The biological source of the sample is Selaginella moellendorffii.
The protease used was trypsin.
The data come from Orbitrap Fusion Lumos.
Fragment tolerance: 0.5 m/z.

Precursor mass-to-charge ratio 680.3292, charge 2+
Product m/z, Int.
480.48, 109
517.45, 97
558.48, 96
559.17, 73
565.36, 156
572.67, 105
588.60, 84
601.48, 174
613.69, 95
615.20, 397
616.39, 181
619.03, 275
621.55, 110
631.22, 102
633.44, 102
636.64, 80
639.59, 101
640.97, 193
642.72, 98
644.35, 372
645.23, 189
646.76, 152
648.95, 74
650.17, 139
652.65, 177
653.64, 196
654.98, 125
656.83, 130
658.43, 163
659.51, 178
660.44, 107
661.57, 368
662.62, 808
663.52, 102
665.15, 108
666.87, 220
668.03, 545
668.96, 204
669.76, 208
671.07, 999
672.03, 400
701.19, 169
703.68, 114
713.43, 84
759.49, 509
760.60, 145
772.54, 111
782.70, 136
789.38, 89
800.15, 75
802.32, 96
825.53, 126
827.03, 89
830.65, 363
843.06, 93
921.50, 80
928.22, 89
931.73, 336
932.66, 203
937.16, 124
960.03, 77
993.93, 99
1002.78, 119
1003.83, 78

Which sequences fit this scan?
EDLATAGNADNLR (99%)

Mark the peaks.
671.07,parent-H2O++
759.49,y7
830.65,y8
931.73,y9
932.66,y9 13C
601.48,b6
658.43,b7
760.60,y7 13C
825.53,b9-H2O
1002.78,y10
772.54,b8
517.45,y4
588.60,y5
1003.83,y10 13C

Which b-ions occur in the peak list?
b6, b7 and b8.

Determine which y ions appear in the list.
y4, y5, y7, y8, y9 and y10.

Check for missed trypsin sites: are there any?
Missed sites: 0.

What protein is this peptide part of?
Signal recognition particle subunit SRP68 (SELMODRAFT_81908, D8R0M4), residues 284 to 296; the same sequence is also encoded elsewhere (other genes: 1).